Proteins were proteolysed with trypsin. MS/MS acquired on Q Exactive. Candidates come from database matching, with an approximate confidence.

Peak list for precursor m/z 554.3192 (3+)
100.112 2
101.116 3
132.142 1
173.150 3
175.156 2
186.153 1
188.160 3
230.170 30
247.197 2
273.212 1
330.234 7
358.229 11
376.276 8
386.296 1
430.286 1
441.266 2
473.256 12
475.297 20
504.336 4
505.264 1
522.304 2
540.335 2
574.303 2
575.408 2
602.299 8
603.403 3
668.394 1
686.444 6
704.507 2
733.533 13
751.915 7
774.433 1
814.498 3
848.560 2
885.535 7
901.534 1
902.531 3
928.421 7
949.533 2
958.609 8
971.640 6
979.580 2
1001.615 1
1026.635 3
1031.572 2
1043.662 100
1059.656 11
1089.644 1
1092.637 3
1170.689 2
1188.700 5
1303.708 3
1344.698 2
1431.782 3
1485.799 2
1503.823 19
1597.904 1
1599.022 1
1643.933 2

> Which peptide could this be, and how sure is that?
1. (tmt)-QDEPNDK(tmt)K(tmt) 0.99

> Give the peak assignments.
| m/z | ion |
|---|---|
| 376.276 | y1 +K(tmt) |
| 733.533 | y2 +K(tmt) |
| 848.560 | y3 +D |
| 1059.656 | y5 +PN |
| 1188.700 | y6 +E |
| 358.229 | b1 +(tmt)-Q |
| 473.256 | b2 +D |
| 602.299 | b3 +E |
| 928.421 | b6 +PND |
| 1170.689 | y6-H2O |
| 330.234 | a1 |
| 574.303 | a3 |
| 230.170 | cleaved tag |

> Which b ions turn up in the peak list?
b1, b2, b3 and b6.

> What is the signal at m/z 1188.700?
The ion y6 accounts for m/z 1188.700: the last 6 residues (EPNDKK), charge 1+.